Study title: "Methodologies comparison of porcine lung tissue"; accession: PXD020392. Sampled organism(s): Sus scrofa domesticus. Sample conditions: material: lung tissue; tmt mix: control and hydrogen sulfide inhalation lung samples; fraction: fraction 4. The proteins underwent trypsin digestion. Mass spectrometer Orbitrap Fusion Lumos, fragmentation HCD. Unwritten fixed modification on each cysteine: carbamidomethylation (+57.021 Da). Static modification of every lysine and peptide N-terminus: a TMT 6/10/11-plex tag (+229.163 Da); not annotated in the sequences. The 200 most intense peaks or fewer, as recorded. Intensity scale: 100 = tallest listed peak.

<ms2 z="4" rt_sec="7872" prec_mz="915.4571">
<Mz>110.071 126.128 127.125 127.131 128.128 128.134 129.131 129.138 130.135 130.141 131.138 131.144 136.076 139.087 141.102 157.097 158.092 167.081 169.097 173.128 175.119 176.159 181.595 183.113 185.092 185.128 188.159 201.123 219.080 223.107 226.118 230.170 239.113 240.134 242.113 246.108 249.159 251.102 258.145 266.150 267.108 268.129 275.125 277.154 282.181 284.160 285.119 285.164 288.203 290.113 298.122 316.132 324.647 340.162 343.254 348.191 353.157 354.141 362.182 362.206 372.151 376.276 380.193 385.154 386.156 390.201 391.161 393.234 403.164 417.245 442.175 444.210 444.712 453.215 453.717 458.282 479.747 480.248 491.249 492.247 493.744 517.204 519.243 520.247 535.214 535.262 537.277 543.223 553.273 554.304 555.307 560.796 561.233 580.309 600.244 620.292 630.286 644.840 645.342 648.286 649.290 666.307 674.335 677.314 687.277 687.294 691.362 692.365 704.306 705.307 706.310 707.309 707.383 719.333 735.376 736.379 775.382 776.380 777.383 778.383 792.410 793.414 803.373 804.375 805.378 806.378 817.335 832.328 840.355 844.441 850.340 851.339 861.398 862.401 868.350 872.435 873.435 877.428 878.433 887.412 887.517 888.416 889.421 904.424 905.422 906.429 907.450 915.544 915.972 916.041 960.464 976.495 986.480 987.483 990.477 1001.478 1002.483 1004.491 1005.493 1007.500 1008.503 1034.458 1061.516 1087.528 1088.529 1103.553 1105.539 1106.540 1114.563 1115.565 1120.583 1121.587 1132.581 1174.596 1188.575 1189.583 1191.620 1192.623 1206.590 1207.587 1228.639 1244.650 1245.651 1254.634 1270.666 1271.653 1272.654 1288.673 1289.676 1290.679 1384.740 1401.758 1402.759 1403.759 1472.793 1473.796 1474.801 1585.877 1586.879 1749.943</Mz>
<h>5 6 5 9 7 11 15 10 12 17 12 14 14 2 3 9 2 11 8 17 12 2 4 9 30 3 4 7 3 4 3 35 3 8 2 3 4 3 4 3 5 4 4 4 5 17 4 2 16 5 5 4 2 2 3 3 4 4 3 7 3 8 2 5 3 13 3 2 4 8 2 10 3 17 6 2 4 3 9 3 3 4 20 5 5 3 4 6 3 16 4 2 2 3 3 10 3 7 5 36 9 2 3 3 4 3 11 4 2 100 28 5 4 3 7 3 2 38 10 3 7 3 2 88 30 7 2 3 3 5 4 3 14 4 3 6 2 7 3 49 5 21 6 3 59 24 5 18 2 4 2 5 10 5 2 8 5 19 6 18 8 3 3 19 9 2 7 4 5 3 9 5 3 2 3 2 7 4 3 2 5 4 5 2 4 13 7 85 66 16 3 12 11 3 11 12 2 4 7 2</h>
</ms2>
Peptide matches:
#1 CEEGVTVTTPSMSGTGSYLALPALTNTHHELR, very high
Mods: only the fixed ones | Chemical formula: C153[13C]4H253N42[15N]O53S2 | Calculated monoisotopic mass: 3657.7970 Da | Bond coverage: 22 of 31 | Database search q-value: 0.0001 | Observed mass: 3657.799 Da
Peak identities: imm. H at 110.071, tag reporter at 126.128, tag reporter at 127.125, tag reporter at 127.131, tag reporter at 128.128, tag reporter at 128.134, tag reporter at 129.131, tag reporter at 129.138, tag reporter at 130.135, tag reporter at 130.141, tag reporter at 131.138, tag reporter at 131.144, imm. Y at 136.076, int PA-CO at 141.102, int GV at 157.097, y1-NH3 at 158.092, int PS-H2O at 167.081, int PA at 169.097, int VT-CO at 173.128, y1 at 175.119, int VT-H2O at 183.113, int PS at 185.092, int LA at 185.128, int VT at 201.123, int SM at 219.080, int SY-CO at 223.107, intact tag at 230.170, int TH at 239.113, int GVT-H2O at 240.134, int SGT at 246.108, int YL-CO at 249.159, int SY at 251.102, int GVT at 258.145, int HE at 267.108, int HH at 275.125, int YL at 277.154, int ALP at 282.181, y2 at 288.203, int PSM-H2O at 298.122, int PSM at 316.132, int YLA at 348.191, int NTH at 353.157, int HEL-H2O at 362.182, a1 at 362.206, int HEL at 380.193, b1 at 390.201, int PSMS at 403.164, y3 at 417.245, a2 at 491.249, a2 isotope at 492.247, b2 at 519.243, b2 isotope at 520.247, y4-NH3 at 537.277, y4 at 554.304, y4 isotope at 555.307, y9^2+ at 560.796, int PSMSGT at 561.233, a3 at 620.292, y11^2+ at 644.840, y11^2+ isotope at 645.342, b3 at 648.286, b3 isotope at 649.290, y5-NH3 at 674.335, a4 at 677.314, b4-H2O at 687.294, y5 at 691.362, y5 isotope at 692.365, b4 at 705.307, b4 isotope at 706.310, b4 2nd isotope at 707.309, y6-NH3 at 775.382, a5 at 776.380, a5 isotope at 777.383, a5 2nd isotope at 778.383, y6 at 792.410, y6 isotope at 793.414, b5 at 804.375, b5 isotope at 805.378, b5 2nd isotope at 806.378, a6 at 877.428, a6 isotope at 878.433, b6-H2O at 887.412, b6-H2O isotope at 888.416, b6-H2O 2nd isotope at 889.421, b6 at 905.422, b6 isotope at 906.429, a7 at 976.495, b7-H2O at 986.480, b7-H2O isotope at 987.483, y8-NH3 at 990.477, b7 at 1004.491, b7 isotope at 1005.493, y8 at 1007.500, y8 isotope at 1008.503, b8-H2O at 1087.528, b8-H2O isotope at 1088.529, y9-NH3 at 1103.553, b8 at 1105.539, b8 isotope at 1106.540, y9 at 1120.583, y9 isotope at 1121.587, y10-NH3 at 1174.596, b9-H2O at 1188.575, b9-H2O isotope at 1189.583, y10 at 1191.620, y10 isotope at 1192.623, b9 at 1206.590, b9 isotope at 1207.587, y11-H2O at 1270.666, y11-NH3 at 1271.653, y11-NH3 isotope at 1272.654, y11 at 1288.673, y11 isotope at 1289.676, y11 2nd isotope at 1290.679, y12-NH3 at 1384.740, y12 at 1401.758, y12 isotope at 1402.759, y12 2nd isotope at 1403.759, y13 at 1472.793, y13 isotope at 1473.796, y13 2nd isotope at 1474.801, y14 at 1585.877, y14 isotope at 1586.879